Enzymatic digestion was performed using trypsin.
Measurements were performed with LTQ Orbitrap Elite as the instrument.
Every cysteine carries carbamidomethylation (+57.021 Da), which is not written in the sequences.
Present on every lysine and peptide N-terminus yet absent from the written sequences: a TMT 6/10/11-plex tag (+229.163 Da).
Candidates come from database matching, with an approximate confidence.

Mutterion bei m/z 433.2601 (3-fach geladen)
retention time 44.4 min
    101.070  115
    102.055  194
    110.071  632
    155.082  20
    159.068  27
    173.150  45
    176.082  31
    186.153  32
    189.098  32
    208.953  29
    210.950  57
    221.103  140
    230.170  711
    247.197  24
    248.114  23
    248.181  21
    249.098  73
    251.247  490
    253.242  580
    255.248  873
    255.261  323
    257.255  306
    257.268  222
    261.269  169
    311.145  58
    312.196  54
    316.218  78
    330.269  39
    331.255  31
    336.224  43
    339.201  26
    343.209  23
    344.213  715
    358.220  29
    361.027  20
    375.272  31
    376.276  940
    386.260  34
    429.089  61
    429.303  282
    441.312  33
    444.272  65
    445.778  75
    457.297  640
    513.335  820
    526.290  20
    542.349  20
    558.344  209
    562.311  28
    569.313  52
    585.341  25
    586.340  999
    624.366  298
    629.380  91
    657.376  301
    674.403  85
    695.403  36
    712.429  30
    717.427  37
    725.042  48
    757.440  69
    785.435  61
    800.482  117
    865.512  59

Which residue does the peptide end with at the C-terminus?
Lysine (K).

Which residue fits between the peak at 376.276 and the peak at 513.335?
The step is 137.059; histidine (H) has residue mass 137.059 and matches it.

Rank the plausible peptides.
NLEAQHK
Conf.: 0.99
Other contenders: none in contention

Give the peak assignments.
y1 376.276 | y2 513.335 | y4 712.429 | b1 344.213 | b2 457.297 | b3 586.340 | b4 657.376 | b5 785.435 | y3-NH3 624.366 | y4-NH3 695.403 | b3-NH3 569.313 | a1 316.218 | a2 429.303 | a3 558.344 | a4 629.380 | a5 757.440 | Imm-Q 101.070 | Imm-E 102.055 | Imm-H 110.071 | intact tag 230.170

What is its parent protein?
Septin (A0A3Q2E5Y3), residues 377 to 383; the same sequence is also encoded elsewhere (other genes: 1).

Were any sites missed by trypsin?
Count: 0.

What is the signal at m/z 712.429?
m/z 712.429 is labelled y4, which refers to the last 4 residues (AQHK), charge 1+.